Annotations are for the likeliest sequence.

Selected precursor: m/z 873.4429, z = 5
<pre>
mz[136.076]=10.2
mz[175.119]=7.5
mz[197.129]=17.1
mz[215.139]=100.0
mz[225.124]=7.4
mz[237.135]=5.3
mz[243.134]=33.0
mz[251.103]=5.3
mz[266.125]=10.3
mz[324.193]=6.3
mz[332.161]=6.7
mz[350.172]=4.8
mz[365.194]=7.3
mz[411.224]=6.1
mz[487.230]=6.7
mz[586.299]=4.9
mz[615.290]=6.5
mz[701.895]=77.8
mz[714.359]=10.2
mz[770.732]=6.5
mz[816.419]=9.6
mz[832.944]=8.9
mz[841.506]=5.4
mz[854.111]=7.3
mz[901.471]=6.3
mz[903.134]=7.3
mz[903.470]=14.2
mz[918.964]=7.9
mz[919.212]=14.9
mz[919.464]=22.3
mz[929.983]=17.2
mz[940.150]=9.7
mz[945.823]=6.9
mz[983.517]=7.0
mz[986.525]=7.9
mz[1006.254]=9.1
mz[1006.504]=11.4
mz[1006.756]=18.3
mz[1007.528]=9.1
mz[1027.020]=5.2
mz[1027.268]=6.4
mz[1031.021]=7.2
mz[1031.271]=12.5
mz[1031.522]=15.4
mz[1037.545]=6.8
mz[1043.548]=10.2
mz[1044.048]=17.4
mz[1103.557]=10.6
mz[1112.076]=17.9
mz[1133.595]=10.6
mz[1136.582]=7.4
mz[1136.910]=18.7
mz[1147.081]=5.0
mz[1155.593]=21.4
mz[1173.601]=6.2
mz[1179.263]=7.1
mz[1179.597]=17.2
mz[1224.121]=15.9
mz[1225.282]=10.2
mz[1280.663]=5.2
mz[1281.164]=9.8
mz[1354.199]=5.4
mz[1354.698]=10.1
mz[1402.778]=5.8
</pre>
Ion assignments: y_1 +R = 175.119, y_9 = 1133.595, y_11 +IR = 1402.778, y_11++ = 701.895, y_13++ +FD = 832.944, y_14++ +H = 901.471, y_15++ +G = 929.983, y_16++ +I = 986.525, y_17++ +N = 1043.548, y_18++ +H = 1112.076, y_19++ +S = 1155.593, y_19+++ = 770.732, y_20++ +H = 1224.121, y_20+++ = 816.419, y_21++ +L = 1280.663, y_21+++ = 854.111, y_22++ +F = 1354.199, y_22+++ = 903.134, y_23+++ +Q = 945.823, y_24+++ +L = 983.517, y_27+++ +C[+57.0215]EA = 1103.557, y_28+++ +V = 1136.582, y_29+++ +Q = 1179.263, b_2 +EI = 243.134, b_18+++ = 714.359, y_19-NH3++ = 1147.081, b_2-H2O = 225.124, b_3-H2O = 324.193, b_4-H2O = 411.224, b_9-H2O = 1037.545, a_2 = 215.139, internal-VH = 237.135, internal-SY = 251.103, internal-HQ = 266.125, internal-VSY-H2O = 332.161, internal-VSY = 350.172, internal-VHQ = 365.194, internal-SYVH = 487.230, imm(Y) = 136.076, y_22+++ 13C = 903.470, y_17++ 13C = 1044.048, y_28+++ 13C = 1136.910, y_29+++ 13C = 1179.597, y_21++ 13C = 1281.164, y_22++ 13C = 1354.698
Peptide call: EIVSYVHQVC[+57.0215]EALQFLHSHNIGHFDIRPENIIYQTR
Match probability: 99%
Mods: carbamidomethylation on C10; Monoisotopic mass: 4362.1756 Da; Precursor error: +0.6 ppm; Bond coverage: 19 of 35; From protein: Titin (TTN, Q8WZ42); Precursor neutral mass: 4362.178 Da; Order not shown by the fragments: E1-I2, V3-H7, C10-A12, F24-D25, I26-R27, P28-T35

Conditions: The sample is from Homo sapiens. The sample: clinical group: histologically normal; time: fetal; material: heart; extract: SDS-PAGE gel protein fractionation; method: gel fractionation, LTQ Orbitrap Velos; fraction: 05. The proteins were cleaved with trypsin. Peptides were fragmented with HCD.